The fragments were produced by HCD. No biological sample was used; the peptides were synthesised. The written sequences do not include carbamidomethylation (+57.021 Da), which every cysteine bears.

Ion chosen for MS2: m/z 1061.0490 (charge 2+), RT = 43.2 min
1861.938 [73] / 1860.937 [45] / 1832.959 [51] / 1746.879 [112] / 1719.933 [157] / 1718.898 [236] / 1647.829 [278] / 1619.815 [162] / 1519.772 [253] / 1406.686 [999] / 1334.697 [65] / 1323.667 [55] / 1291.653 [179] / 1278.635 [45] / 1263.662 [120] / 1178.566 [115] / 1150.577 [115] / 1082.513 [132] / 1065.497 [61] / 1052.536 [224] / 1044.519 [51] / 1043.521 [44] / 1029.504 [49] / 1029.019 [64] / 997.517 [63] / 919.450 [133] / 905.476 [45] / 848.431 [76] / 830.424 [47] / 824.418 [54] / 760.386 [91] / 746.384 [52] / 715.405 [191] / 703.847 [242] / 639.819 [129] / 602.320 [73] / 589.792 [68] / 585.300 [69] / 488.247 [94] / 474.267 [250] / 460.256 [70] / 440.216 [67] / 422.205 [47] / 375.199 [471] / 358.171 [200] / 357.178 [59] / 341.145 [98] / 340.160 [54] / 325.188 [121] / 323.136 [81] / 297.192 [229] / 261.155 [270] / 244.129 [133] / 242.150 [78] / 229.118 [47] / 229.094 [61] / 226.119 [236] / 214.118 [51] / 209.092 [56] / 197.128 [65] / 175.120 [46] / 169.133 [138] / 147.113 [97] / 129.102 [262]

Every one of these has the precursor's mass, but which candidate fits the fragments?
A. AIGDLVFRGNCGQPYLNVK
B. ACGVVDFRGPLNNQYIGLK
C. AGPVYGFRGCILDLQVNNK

Choice C (AGPVYGFRGCILDLQVNNK). Looking at matched b and y ions, we get 3 for A, 2 for B and 24 for C.

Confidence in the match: 0.99
Marked peaks:
  147.11 y1
  261.16 y2
  375.20 y3
  474.27 y4
  602.32 y5
  715.41 y6
  830.42 y7
  226.12 b3
  325.19 b4
  488.25 b5
  848.43 b8
  905.48 b9
  1065.50 b10
  1178.57 b11
  589.79 b11^2
  1291.65 b12
  1406.69 b13
  703.85 b13^2
  1519.77 b14
  760.39 b14^2
  1647.83 b15
  824.42 b15^2
  1746.88 b16
  1860.94 b17
  129.10 y1-18
  244.13 y2-17
  358.17 y3-17
  585.30 y5-17
  297.19 a4
  460.26 a5
  1150.58 a11
  1263.66 a12
  1718.90 a16
  1052.54 p-17^2
  169.13 int PV-28
  197.13 int PV
  214.12 int VN
  229.09 int NN
  229.12 int LD
  242.15 int LQ
  357.18 int DLQ
  1861.94 b17 M+1